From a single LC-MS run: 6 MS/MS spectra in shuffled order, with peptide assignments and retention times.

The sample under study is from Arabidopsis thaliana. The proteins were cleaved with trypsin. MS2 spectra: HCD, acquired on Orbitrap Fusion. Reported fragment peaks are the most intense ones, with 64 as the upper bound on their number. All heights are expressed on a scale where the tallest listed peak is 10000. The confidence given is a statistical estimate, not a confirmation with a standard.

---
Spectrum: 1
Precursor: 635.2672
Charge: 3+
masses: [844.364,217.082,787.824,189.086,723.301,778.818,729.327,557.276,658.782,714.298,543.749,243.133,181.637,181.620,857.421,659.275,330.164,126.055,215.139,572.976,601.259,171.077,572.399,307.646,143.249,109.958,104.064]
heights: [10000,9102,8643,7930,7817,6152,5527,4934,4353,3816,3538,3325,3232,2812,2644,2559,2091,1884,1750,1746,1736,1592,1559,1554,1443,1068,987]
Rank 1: SELEEDDNDKGDGNNPR (almost certain)
Fragment assignments: 557.276 -> y5, 729.327 -> y7, 857.421 -> y8, 543.749 -> y10^2, 601.259 -> y11^2, 658.782 -> y12^2, 723.301 -> y13^2, 787.824 -> y14^2, 844.364 -> y15^2, 217.082 -> b2, 330.164 -> b3, 714.298 -> y13-H2O^2, 778.818 -> y14-H2O^2, 189.086 -> a2, 215.139 -> int EL-CO, 243.133 -> int EL
Retention time: 17.5 min

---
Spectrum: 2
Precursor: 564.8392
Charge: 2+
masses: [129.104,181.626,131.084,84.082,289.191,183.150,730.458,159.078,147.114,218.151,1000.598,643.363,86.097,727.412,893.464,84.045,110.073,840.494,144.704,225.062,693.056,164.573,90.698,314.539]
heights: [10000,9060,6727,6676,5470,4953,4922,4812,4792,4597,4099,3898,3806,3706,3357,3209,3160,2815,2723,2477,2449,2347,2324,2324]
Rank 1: KGNVINTIAAK (almost certain)
Fragment assignments: 147.114 -> y1, 218.151 -> y2, 289.191 -> y3, 730.458 -> y7, 1000.598 -> y10, 727.412 -> b7, 840.494 -> b8, 129.104 -> y1-H2O, 84.082 -> K-NH3 immonium, 86.097 -> L/I immonium
Retention time: 28.7 min

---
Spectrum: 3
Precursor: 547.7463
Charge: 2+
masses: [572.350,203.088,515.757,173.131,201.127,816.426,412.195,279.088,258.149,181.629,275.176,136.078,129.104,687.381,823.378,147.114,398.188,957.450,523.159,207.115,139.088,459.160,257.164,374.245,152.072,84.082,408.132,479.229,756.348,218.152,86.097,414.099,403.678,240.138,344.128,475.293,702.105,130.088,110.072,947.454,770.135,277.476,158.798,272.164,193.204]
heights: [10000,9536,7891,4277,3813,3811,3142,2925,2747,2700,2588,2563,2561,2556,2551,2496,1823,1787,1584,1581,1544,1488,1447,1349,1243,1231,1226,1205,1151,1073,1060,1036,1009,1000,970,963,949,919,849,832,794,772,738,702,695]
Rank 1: M[+15.9949]MEDPTVQK (highly likely) / MM[+15.9949]EDPTVQK (less likely)
The site of the modification is ambiguous.
Fragment assignments (first sequence): 147.114 -> y1, 275.176 -> y2, 374.245 -> y3, 475.293 -> y4, 572.350 -> y5, 687.381 -> y6, 816.426 -> y7, 947.454 -> y8, 279.088 -> b2, 408.132 -> b3, 523.159 -> b4, 129.104 -> y1-H2O, 130.088 -> y1-NH3, 257.164 -> y2-H2O, 258.149 -> y2-NH3, 459.160 -> b4-CH4SO, 515.757 -> prec-CH4SO^2, 84.082 -> K-NH3 immonium
Retention time: 22.2 min

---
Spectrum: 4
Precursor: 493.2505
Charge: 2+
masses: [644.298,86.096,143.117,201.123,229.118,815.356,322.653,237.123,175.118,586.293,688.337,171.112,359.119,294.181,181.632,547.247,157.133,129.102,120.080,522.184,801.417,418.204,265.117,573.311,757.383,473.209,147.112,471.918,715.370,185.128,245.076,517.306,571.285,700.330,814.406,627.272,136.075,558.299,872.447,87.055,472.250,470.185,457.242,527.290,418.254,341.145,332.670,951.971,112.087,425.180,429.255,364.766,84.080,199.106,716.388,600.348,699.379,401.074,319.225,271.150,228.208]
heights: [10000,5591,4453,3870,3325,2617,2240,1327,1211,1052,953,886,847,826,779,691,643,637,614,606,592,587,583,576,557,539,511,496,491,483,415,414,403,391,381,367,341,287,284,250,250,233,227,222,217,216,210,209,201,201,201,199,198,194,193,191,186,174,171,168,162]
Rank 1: DLIPENER (highly likely)
Fragment assignments: 175.118 -> y1, 418.204 -> y3, 547.247 -> y4, 644.298 -> y5, 322.653 -> y5^2, 757.383 -> y6, 229.118 -> b2, 627.272 -> y5-NH3, 201.123 -> a2, 341.145 -> int PEN, 470.185 -> int PENE, 86.096 -> L/I immonium, 87.055 -> N immonium, 112.087 -> R-NH3 immonium
Retention time: 40.0 min

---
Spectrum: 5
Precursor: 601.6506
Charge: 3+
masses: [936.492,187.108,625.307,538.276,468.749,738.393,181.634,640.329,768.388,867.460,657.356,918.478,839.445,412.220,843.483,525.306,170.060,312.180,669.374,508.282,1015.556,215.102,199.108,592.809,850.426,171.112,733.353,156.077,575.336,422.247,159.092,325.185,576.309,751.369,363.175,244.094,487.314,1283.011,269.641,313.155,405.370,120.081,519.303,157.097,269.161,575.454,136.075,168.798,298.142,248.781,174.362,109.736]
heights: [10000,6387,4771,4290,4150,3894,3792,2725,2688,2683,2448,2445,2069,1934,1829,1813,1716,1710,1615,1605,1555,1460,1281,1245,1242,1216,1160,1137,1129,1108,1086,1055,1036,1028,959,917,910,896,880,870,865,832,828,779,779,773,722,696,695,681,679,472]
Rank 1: SPLNLDQVPTLSPEHR (almost certain)
Fragment assignments: 312.180 -> y2, 538.276 -> y4, 269.641 -> y4^2, 625.307 -> y5, 313.155 -> y5^2, 738.393 -> y6, 839.445 -> y7, 936.492 -> y8, 468.749 -> y8^2, 412.220 -> b4, 525.306 -> b5, 640.329 -> b6, 768.388 -> b7, 867.460 -> b8, 918.478 -> y8-H2O, 508.282 -> b5-NH3, 751.369 -> b7-NH3, 850.426 -> b8-NH3, 157.097 -> a2, 171.112 -> int PT-CO, 199.108 -> int PT, 244.094 -> int DQ, 325.185 -> int PLN
Retention time: 81.4 min

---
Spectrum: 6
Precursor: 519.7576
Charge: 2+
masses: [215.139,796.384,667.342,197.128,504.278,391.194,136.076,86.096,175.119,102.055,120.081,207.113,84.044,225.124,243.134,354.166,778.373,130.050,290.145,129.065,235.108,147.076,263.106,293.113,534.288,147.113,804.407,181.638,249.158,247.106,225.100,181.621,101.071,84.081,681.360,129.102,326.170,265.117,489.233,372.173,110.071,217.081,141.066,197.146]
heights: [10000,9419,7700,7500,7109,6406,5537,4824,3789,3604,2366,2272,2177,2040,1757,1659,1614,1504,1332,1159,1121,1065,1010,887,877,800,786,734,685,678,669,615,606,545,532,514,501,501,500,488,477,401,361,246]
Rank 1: EIEYLTDR (almost certain)
Fragment assignments: 175.119 -> y1, 290.145 -> y2, 391.194 -> y3, 504.278 -> y4, 667.342 -> y5, 796.384 -> y6, 243.134 -> b2, 372.173 -> b3, 778.373 -> y6-H2O, 225.124 -> b2-H2O, 354.166 -> b3-H2O, 102.055 -> a1, 215.139 -> a2, 217.081 -> int TD, 265.117 -> int EY-CO, 293.113 -> int EY, 84.044 -> E-H2O immonium, 86.096 -> L/I immonium, 136.076 -> Y immonium
Retention time: 47.7 min